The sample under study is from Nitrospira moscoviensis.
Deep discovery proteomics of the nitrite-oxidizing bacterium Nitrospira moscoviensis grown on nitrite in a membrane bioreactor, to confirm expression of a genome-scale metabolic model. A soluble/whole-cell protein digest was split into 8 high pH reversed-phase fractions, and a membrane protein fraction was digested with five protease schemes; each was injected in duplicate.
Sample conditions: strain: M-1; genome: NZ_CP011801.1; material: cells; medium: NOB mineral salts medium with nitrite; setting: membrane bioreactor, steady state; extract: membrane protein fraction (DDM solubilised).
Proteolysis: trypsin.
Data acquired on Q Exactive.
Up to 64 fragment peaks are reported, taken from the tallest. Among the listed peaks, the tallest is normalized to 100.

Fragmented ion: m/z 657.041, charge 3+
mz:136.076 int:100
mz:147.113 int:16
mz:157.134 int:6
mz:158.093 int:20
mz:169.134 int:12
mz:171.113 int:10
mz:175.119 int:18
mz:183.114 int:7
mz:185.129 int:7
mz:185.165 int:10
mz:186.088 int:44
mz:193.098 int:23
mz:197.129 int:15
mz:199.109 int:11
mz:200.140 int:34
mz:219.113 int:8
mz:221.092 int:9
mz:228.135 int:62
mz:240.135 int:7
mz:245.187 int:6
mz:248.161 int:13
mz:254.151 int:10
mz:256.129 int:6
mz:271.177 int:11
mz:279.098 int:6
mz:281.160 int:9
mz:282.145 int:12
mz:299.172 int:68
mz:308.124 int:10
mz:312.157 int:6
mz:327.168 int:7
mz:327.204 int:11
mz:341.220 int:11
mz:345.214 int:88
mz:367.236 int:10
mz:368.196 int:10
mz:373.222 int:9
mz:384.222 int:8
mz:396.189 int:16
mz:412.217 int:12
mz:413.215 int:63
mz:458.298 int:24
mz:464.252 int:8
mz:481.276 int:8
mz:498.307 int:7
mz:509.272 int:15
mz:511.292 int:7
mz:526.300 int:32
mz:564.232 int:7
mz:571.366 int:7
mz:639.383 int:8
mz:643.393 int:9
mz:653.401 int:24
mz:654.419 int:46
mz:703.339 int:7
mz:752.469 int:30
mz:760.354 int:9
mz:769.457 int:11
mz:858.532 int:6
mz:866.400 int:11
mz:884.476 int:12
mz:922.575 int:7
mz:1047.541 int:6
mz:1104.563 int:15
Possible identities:
1. LKGPTGVVIGYDDPVLPTK (prob. 0.99)
Modifications: none
Molecular formula: C91H149N21O27
Explained intensity: 36%
Bonds covered: 10 of 18
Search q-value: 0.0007
From protein: Multifunctional fusion protein (rplJL, A0A0K2G9H7)
Residues: 74-92
Organism: Nitrospira moscoviensis
Measured neutral mass: 1968.101 Da
Termini: one end was not made by the enzyme
Fragment matches:
ion	m/z
immonium Y	136.076
y1	147.113
y2	248.161
GPT internal	256.129
DPV internal	312.157
b7^2+	327.204
y3	345.214
y4	458.298
b7	653.401
y6	654.419
b8	752.469
y8	884.476
b10	922.575
y9	1047.541
y10	1104.563